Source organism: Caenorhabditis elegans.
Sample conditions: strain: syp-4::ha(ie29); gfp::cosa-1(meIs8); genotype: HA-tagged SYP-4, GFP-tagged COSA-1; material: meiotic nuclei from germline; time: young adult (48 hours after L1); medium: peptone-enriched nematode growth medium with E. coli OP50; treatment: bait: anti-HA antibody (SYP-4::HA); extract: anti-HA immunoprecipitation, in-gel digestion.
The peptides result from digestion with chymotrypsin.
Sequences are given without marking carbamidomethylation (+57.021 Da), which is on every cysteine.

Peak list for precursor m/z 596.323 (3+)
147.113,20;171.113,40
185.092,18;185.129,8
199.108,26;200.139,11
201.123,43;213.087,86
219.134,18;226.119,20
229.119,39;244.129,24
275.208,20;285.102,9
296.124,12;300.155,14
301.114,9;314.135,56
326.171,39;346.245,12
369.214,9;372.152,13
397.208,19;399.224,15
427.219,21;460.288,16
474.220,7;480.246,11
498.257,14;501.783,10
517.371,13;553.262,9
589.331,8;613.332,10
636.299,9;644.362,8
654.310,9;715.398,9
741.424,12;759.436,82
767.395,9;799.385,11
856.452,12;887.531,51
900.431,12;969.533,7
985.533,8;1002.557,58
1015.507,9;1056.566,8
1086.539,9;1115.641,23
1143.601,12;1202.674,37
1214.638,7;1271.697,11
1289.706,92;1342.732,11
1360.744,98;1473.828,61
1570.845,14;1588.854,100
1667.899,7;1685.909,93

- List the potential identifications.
  TPDLASSIDKLGENAKK, 0.99

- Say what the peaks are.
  {"y1": 147.113, "a2": 171.113, "PD-CO internal": 185.092, "LA internal": 185.129, "b2": 199.108, "AK internal": 200.139, "SI internal": 201.123, "PD internal": 213.087, "DL internal": 229.119, "DK internal": 244.129, "y2": 275.208, "b3-H2O": 296.124, "DLA internal": 300.155, "GEN internal": 301.114, "b3": 314.135, "PDL internal": 326.171, "y3": 346.245, "GENA internal": 372.152, "PDLA internal": 397.208, "a4": 399.224, "b4": 427.219, "y4": 460.288, "b5-H2O": 480.246, "b5": 498.257, "y9++": 501.783, "y5": 589.331, "b7-H2O": 654.310, "y7-H2O": 741.424, "y7": 759.436, "b8-H2O": 767.395, "y8": 887.531, "b9": 900.431, "y9-NH3": 985.533, "y9": 1002.557, "y10": 1115.641, "y11": 1202.674, "y12-H2O": 1271.697, "y12": 1289.706, "y13-H2O": 1342.732, "y13": 1360.744, "y14": 1473.828, "y15-H2O": 1570.845, "y15": 1588.854, "y16-H2O": 1667.899, "y16": 1685.909}

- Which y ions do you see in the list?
  y1, y2, y3, y4, y5, y7, y8, y9, y10, y11, y12, y13, y14, y15 and y16.

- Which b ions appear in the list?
  b2, b3, b4, b5 and b9.

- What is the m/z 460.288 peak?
  For m/z 460.288, the assignment is y4: the last 4 residues (NAKK), charge 1+.

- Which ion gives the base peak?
  m/z 1588.854 represents y15, namely the last 15 residues (DLASSIDKLGENAKK), charge 1+.